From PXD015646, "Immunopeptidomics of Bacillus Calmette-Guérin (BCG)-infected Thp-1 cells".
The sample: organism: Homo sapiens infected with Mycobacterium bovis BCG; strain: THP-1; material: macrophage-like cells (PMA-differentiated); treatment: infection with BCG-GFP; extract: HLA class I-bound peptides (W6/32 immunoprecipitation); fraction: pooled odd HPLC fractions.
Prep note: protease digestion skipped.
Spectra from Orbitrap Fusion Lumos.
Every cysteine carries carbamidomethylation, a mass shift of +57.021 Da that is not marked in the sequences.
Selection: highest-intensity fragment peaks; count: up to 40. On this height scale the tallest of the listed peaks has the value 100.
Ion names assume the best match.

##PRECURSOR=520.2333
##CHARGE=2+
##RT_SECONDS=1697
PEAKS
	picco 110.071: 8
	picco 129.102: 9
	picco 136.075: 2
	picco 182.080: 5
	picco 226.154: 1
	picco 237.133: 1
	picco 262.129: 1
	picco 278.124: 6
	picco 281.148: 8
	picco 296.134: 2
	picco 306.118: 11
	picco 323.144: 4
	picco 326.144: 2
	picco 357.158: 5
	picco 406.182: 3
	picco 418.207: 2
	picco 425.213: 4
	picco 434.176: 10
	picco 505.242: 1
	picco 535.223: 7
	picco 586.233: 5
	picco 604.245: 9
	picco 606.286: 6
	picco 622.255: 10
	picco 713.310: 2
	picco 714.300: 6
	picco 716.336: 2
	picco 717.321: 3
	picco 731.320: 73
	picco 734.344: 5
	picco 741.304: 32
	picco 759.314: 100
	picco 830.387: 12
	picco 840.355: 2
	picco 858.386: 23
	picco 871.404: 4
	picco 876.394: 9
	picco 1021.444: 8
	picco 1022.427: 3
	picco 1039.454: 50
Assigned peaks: y1 at 182.08, y2 at 281.15, y3 at 418.21, y4 at 505.24, y5 at 606.29, y6 at 734.34, y7 at 871.40, b3 at 306.12, b4 at 434.18, b5 at 535.22, b6 at 622.26, b7 at 759.31, b8 at 858.39, y6-H2O at 716.34, y6-NH3 at 717.32, b6-H2O at 604.25, b7-H2O at 741.30, a3 at 278.12, a4 at 406.18, a7 at 731.32, a8 at 830.39, prec at 1039.45, int(HV) at 237.13, int(GHQ) at 323.14, int(TSH) at 326.14, int(TSHV) at 425.21, imm. H at 110.07, imm. Y at 136.08
Possible sequences:
1. [-17.0265]-QGHQTSHVY	0.99
PTMs: cyclisation to pyroglutamate on the N-terminus
Chemical formula: C45H62N14O15
Calculated monoisotopic mass: 1038.4519 Da
Precursor error: +0.1 ppm
Cleavages seen: 7 of 8
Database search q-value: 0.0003
Protein match: TGF-beta-activated kinase 1 and MAP3K7-binding protein 2 (TAB2, Q9NYJ8)
Residues: 276-284
Observed mass: 1038.452 Da